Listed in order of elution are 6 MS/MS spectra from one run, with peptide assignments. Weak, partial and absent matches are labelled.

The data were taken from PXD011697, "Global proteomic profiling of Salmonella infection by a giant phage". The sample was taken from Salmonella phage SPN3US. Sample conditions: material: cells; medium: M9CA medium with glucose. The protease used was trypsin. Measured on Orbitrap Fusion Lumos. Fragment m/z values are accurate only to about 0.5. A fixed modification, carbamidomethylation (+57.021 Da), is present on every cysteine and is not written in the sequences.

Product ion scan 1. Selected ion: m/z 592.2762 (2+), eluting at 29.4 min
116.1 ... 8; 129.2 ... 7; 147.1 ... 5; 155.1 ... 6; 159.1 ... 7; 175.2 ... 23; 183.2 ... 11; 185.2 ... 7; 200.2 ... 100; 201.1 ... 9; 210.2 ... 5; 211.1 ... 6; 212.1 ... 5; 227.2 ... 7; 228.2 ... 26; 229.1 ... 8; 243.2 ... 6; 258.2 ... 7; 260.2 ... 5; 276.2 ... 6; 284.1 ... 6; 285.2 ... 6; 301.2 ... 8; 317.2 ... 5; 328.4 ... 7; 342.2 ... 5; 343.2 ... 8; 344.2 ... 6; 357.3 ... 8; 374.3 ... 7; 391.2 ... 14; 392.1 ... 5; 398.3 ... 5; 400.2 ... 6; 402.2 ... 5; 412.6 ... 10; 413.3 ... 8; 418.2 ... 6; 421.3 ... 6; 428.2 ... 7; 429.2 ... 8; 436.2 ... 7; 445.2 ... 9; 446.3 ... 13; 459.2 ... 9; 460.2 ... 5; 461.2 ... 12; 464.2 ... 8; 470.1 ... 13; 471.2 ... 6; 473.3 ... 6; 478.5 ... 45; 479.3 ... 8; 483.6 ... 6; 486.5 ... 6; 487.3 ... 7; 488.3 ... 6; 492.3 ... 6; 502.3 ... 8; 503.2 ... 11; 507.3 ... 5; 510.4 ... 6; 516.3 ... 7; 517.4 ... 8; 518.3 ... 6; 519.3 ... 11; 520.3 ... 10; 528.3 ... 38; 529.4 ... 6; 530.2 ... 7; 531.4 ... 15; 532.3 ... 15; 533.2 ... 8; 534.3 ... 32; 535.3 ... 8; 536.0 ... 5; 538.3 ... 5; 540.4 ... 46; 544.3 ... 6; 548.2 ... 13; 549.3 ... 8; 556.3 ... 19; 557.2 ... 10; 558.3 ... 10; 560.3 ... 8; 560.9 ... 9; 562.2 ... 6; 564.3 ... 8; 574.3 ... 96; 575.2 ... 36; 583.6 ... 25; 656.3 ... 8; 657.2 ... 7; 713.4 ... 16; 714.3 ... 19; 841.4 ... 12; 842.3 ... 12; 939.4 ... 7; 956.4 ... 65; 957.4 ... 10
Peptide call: NIN(deam)QGHQSER
Est. probability: 0.85
Next best: NINQ(deam)GHQSER (0.10)
Modified residues: deamidation on N3 | Chemical formula: C46H74N18O19 | Explained intensity: 33% | Order taken from the database: N1-I2, S8-E9
Fragment assignments (top candidate): [(175.2, "y(1) +R"), (391.2, "y(3) +SE"), (519.3, "y(4) +Q"), (656.3, "y(5) +H"), (713.4, "y(6) +G"), (841.4, "y(7) +Q"), (956.4, "y(8) +N(deam)"), (478.5, "y(8)++"), (228.2, "b(2) +NI"), (343.2, "b(3) +N(deam)"), (528.3, "b(5) +QG"), (374.3, "y(3)-NH3"), (502.3, "y(4)-NH3"), (939.4, "y(8)-NH3"), (210.2, "b(2)-H2O"), (211.1, "b(2)-NH3"), (200.2, "a(2)"), (529.4, "b(5) M+1"), (957.4, "y(8) M+1")]

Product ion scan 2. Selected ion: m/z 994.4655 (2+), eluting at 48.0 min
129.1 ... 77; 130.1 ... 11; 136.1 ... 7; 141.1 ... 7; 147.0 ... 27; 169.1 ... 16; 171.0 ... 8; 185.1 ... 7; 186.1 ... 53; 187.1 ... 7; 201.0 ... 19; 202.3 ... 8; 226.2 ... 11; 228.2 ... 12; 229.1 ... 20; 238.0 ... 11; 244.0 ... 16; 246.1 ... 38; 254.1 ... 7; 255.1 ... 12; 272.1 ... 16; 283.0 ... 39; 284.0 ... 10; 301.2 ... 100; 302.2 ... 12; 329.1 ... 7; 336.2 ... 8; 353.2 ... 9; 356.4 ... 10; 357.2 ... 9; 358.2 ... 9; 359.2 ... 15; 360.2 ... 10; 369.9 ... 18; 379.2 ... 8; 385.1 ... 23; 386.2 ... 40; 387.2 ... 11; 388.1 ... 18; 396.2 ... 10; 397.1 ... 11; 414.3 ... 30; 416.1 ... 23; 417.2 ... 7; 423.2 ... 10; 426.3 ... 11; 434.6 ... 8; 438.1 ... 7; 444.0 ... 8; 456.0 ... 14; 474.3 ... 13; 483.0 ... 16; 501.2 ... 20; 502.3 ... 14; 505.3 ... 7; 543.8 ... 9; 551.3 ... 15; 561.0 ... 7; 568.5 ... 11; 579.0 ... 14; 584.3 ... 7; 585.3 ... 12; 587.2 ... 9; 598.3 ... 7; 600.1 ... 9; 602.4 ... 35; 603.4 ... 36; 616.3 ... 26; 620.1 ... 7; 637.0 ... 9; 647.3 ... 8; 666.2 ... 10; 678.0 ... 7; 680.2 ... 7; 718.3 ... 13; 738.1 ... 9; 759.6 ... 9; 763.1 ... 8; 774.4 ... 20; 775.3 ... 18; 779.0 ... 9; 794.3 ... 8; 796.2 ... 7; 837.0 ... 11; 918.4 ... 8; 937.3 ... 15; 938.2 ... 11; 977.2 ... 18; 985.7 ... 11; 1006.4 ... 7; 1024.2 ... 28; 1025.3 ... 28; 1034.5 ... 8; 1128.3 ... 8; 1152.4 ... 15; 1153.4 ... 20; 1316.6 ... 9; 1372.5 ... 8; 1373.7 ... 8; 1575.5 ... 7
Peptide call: GKDISN(deam)GYGASYGDQDIVK
Est. probability: 0.98
Modified residues: deamidation on N6 | Chemical formula: C85H130N22O33 | Explained intensity: 47% | Order taken from the database: G1-K2, G7-Y8, G9-S11, G13-D14
Fragment assignments: [(147.0, "y(1) +K"), (246.1, "y(2) +V"), (359.2, "y(3) +I"), (474.3, "y(4) +D"), (602.4, "y(5) +Q"), (774.4, "y(7) +GD"), (937.3, "y(8) +Y"), (1152.4, "y(11) +GAS"), (1372.5, "y(13) +GY"), (186.1, "b(2) +GK"), (301.2, "b(3) +D"), (414.3, "b(4) +I"), (501.2, "b(5) +S"), (616.3, "b(6) +N(deam)"), (129.1, "y(1)-H2O"), (228.2, "y(2)-H2O"), (229.1, "y(2)-NH3"), (584.3, "y(5)-H2O"), (585.3, "y(5)-NH3"), (1006.4, "y(9)-H2O"), (169.1, "b(2)-NH3"), (283.0, "b(3)-H2O"), (396.2, "b(4)-H2O"), (397.1, "b(4)-NH3"), (598.3, "b(6)-H2O"), (386.2, "a(4)"), (985.7, "p-H2O++"), (136.1, "imm Y"), (938.2, "y(8) M+1"), (1373.7, "y(13) M+1")]

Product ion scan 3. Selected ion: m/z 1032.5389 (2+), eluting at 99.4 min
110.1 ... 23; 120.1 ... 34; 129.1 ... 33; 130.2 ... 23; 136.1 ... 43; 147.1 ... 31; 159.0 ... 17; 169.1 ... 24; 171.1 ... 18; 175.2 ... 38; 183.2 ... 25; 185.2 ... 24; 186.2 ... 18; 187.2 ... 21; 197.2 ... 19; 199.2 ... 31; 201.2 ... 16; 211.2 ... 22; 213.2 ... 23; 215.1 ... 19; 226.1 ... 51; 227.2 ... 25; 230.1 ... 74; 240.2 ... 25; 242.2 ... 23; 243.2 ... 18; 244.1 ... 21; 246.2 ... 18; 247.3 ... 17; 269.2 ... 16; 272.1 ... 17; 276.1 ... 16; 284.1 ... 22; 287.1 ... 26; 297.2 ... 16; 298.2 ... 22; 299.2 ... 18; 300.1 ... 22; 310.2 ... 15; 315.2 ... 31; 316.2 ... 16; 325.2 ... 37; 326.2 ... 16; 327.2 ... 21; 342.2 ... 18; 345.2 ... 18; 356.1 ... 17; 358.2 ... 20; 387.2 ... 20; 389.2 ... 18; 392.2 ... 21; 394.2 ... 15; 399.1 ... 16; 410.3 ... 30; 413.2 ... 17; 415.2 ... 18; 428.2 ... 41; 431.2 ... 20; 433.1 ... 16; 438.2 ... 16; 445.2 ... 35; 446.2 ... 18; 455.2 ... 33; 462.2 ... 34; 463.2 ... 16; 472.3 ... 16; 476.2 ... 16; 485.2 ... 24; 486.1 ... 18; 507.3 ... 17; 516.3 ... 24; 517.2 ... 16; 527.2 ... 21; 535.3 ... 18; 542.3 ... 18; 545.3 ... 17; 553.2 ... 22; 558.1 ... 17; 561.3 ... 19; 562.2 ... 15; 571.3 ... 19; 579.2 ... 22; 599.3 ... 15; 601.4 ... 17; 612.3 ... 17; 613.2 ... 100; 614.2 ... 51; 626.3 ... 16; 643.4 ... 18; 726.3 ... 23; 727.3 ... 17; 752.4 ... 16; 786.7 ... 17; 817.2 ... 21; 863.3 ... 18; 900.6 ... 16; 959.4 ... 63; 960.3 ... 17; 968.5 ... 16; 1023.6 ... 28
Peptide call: QWFVVGELLQHLPPEDR picked at isotope +1
Est. probability: 0.90
Modified residues: none | Chemical formula: C96H143N25O26 | Explained intensity: 26% | Order taken from the database: Q1-W2, V5-L8, L9-Q10, P14-D16
Fragment assignments: [(175.2, "y(1) +R"), (516.3, "y(4) +PED"), (613.2, "y(5) +P"), (726.3, "y(6) +L"), (863.3, "y(7) +H"), (315.2, "b(2) +QW"), (462.2, "b(3) +F"), (561.3, "b(4) +V"), (959.4, "b(8)"), (297.2, "b(2)-H2O"), (298.2, "b(2)-NH3"), (445.2, "b(3)-NH3"), (643.4, "b(5)-NH3"), (287.1, "a(2)"), (110.1, "imm H"), (120.1, "imm F"), (159.0, "imm W"), (614.2, "y(5) M+1"), (960.3, "b(8) M+1")]

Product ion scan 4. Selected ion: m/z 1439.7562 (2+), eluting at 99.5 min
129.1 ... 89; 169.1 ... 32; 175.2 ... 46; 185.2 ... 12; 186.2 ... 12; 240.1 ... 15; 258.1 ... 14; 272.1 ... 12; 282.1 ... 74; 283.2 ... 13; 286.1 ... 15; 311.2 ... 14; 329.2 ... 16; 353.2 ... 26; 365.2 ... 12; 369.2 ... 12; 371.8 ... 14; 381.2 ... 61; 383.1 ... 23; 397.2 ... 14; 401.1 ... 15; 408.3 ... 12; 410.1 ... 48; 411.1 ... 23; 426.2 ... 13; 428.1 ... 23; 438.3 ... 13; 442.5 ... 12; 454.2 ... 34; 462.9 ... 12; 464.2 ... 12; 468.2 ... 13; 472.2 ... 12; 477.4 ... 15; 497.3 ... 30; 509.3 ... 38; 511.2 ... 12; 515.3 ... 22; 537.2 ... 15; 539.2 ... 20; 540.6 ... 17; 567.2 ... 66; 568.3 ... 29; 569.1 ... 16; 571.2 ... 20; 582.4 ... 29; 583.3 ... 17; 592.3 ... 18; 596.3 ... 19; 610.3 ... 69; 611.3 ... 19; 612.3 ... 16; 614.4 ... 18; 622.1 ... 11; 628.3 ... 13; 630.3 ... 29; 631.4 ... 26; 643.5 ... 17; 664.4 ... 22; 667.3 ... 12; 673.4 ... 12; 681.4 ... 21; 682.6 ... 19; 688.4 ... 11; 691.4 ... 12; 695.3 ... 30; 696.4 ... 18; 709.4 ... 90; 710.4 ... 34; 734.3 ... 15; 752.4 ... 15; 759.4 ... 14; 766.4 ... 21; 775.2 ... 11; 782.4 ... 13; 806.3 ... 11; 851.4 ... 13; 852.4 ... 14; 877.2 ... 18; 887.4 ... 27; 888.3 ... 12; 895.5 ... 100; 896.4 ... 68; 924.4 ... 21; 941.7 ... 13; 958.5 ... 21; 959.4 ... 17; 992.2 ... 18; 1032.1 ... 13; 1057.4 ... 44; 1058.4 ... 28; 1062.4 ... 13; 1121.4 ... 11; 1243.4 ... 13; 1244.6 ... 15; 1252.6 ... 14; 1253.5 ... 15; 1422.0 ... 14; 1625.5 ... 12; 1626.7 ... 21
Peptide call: AEKPAIVGEPEMPATIADVAQETGALLR picked at isotope +1
Est. probability: 0.99
Modified residues: none | Chemical formula: C125H209N33O42S | Explained intensity: 40% | Order taken from the database: A1-K3, P10-E11, P13-D18, T23-G24
Fragment assignments: [(175.2, "y(1) +R"), (401.1, "y(3) +LL"), (472.2, "y(4) +A"), (630.3, "y(6) +TG"), (759.4, "y(7) +E"), (887.4, "y(8) +Q"), (958.5, "y(9) +A"), (1057.4, "y(10) +V"), (992.2, "y(19)++"), (329.2, "b(3) +AEK"), (426.2, "b(4) +P"), (497.3, "b(5) +A"), (610.3, "b(6) +I"), (709.4, "b(7) +V"), (766.4, "b(8) +G"), (895.5, "b(9) +E"), (1121.4, "b(11) +PE"), (1252.6, "b(12) +M"), (383.1, "y(3)-H2O"), (454.2, "y(4)-H2O"), (311.2, "b(3)-H2O"), (408.3, "b(4)-H2O"), (592.3, "b(6)-H2O"), (691.4, "b(7)-H2O"), (582.4, "a(6)"), (681.4, "a(7)"), (611.3, "b(6) M+1"), (710.4, "b(7) M+1"), (888.3, "y(8) M+1"), (896.4, "b(9) M+1"), (959.4, "y(9) M+1"), (1058.4, "y(10) M+1")]

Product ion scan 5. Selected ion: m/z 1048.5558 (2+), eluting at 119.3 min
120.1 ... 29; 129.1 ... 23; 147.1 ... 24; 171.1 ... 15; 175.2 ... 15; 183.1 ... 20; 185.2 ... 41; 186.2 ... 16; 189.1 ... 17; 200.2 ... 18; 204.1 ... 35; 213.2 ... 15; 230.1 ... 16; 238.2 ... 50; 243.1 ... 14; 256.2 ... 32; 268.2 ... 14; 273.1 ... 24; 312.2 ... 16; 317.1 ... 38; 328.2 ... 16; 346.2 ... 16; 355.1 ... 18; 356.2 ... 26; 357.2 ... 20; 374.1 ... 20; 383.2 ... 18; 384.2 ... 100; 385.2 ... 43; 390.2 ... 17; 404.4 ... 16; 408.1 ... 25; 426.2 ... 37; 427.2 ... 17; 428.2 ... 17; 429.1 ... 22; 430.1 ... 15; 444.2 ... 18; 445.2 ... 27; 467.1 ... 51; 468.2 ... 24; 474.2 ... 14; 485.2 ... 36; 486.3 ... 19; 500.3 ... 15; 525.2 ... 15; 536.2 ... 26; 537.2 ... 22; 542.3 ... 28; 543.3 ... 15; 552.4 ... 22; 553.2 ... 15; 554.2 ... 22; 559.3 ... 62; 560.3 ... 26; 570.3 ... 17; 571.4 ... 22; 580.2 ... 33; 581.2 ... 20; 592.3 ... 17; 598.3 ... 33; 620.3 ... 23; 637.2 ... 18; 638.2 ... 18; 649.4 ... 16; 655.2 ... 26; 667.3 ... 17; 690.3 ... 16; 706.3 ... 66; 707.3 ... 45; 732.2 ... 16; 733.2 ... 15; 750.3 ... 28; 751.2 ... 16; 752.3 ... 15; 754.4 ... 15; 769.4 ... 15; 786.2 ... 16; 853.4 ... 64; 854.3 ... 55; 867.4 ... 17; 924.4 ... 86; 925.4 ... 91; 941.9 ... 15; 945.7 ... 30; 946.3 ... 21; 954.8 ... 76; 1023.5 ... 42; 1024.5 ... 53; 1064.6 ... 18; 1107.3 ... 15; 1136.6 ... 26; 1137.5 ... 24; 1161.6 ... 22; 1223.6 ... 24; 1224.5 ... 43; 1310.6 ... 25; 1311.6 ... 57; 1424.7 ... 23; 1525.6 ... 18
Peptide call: STPSAQTLSSLVAFFNQLGK
Est. probability: 0.99
Modified residues: none | Chemical formula: C94H150N24O30 | Explained intensity: 30% | Protein match: Uncharacterized protein (SPN3US_0054, G5DEE7) | Cleavage: one end was not made by the enzyme | Order taken from the database: S1-T2, P3-A5, Q6-L8
Fragment assignments: [(147.1, "y(1) +K"), (204.1, "y(2) +G"), (317.1, "y(3) +L"), (445.2, "y(4) +Q"), (559.3, "y(5) +N"), (706.3, "y(6) +F"), (853.4, "y(7) +F"), (924.4, "y(8) +A"), (1023.5, "y(9) +V"), (1136.6, "y(10) +L"), (1223.6, "y(11) +S"), (1310.6, "y(12) +S"), (954.8, "y(18)++"), (189.1, "b(2) +ST"), (444.2, "b(5) +PSA"), (129.1, "y(1)-H2O"), (171.1, "b(2)-H2O"), (355.1, "b(4)-H2O"), (426.2, "b(5)-H2O"), (554.2, "b(6)-H2O"), (655.2, "b(7)-H2O"), (120.1, "imm F"), (560.3, "y(5) M+1")]

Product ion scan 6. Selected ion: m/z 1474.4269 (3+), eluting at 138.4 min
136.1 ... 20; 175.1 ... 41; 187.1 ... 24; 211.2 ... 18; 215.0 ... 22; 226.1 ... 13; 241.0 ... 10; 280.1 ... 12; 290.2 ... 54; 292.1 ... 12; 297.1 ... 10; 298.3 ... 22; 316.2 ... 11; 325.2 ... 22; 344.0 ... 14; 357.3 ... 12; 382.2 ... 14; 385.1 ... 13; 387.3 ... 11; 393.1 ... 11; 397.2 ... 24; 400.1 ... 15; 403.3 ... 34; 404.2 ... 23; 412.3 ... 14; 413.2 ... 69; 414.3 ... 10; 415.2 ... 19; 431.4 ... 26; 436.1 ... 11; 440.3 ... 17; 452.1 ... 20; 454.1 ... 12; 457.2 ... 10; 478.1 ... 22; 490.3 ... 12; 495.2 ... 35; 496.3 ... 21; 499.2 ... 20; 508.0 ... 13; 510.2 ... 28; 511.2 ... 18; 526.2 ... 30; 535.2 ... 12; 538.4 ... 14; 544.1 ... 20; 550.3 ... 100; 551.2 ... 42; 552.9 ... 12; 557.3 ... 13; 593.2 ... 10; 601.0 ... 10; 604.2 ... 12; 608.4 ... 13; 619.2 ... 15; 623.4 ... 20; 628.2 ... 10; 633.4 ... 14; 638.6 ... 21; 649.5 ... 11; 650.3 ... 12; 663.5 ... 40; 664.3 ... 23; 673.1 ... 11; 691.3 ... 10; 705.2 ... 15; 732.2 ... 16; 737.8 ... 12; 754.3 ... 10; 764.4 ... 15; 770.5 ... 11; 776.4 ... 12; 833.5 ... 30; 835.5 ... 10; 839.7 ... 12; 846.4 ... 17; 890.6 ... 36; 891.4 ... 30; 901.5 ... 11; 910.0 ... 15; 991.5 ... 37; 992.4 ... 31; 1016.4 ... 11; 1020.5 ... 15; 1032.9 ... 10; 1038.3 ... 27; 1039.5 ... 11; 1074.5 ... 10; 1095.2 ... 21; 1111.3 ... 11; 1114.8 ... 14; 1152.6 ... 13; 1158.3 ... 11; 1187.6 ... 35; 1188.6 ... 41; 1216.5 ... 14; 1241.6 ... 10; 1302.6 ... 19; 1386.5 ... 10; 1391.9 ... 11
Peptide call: DVESLPLNGIGLVEM(ox)TFDEPLALDIYQQNPVTGGLIFIDR picked at isotope +3
Est. probability: 0.70
Next best: DVESLPLNGIGLVEM(ox)TFDEPLALDIYQQN(deam)PVTGGLIFIDR picked at isotope +2 (0.15)
Fragment assignments (top candidate): [(175.1, "y(1) +R"), (290.2, "y(2) +D"), (403.3, "y(3) +I"), (550.3, "y(4) +F"), (663.5, "y(5) +I"), (776.4, "y(6) +L"), (833.5, "y(7) +G"), (890.6, "y(8) +G"), (991.5, "y(9) +T"), (1187.6, "y(11) +PV"), (215.0, "b(2) +DV"), (344.0, "b(3) +E"), (544.1, "b(5) +SL"), (754.3, "b(7) +PL"), (413.2, "b(4)-H2O"), (526.2, "b(5)-H2O"), (623.4, "b(6)-H2O"), (1020.5, "b(10)-H2O"), (187.1, "a(2)"), (316.2, "a(3)"), (136.1, "imm Y"), (414.3, "b(4)-H2O M+1"), (551.2, "y(4) M+1"), (664.3, "y(5) M+1")]